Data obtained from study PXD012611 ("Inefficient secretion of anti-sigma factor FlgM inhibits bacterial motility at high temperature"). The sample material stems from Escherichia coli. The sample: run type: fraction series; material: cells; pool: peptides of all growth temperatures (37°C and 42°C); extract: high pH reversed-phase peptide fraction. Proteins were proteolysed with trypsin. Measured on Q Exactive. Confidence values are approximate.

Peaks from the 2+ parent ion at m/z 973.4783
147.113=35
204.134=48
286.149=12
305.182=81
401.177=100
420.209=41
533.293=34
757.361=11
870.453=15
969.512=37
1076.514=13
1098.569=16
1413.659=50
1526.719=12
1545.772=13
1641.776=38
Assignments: 147.11 = y1, 204.13 = y2, 305.18 = y3, 420.21 = y4, 533.29 = y5, 1076.51 = y10, 1545.77 = y14, 286.15 = b2, 401.18 = b3, 757.36 = b6, 870.45 = b7, 969.51 = b8, 1098.57 = b9, 1413.66 = b12, 1641.78 = b14
Proposed sequence: REN[+0.9840]GLWIVEAEDIDTGK (confidence 0.98)
Formula: C84H132N22O31
Monoisotopic mass: 1944.9429 Da
Backbone bonds with an ion: 11 of 16
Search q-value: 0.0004
From protein: Aerobic glycerol-3-phosphate dehydrogenase (glpD, P13035)
Taxon: Escherichia coli
Observed mass: 1944.942 Da
Order not fixed by the main ion series: R1-E2, G4-W6, A10-D12